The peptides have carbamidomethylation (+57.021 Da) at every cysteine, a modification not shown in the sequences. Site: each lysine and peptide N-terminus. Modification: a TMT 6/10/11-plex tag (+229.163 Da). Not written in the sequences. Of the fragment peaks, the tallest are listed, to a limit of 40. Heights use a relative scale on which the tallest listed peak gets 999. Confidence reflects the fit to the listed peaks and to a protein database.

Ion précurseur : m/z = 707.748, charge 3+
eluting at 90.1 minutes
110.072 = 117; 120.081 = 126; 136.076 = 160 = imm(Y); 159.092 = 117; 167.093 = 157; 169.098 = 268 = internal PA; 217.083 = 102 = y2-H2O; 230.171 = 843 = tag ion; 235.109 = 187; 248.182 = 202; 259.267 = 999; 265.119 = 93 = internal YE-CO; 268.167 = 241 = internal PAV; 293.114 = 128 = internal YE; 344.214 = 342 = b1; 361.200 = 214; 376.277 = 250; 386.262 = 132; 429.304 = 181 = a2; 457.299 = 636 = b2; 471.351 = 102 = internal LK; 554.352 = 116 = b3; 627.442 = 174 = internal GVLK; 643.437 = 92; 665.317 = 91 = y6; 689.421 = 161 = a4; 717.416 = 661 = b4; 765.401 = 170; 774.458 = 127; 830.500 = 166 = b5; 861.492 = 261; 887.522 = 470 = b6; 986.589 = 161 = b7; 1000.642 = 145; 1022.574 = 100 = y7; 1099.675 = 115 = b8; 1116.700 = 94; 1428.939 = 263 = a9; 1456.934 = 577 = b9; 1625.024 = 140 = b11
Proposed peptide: NLPYIGVLKPAVYES (confidence 0.99)
Formula: C95[13C]8H163N19[15N]2O26
Theoretical neutral mass: 2120.2287 Da
Matched intensity: 65%
Order not fixed by the main ion series: P10-A11, V12-S15

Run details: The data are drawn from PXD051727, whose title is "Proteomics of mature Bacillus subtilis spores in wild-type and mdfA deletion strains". The sample originates from Bacillus subtilis PY79. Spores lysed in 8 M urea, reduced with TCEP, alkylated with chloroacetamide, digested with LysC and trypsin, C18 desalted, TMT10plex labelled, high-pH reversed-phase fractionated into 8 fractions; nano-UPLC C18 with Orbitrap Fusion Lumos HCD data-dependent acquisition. Recorded for this sample: strain: PY79; material: mature spores; extract: high pH reversed-phase peptide fraction; fraction: 6. Proteolysis: trypsin.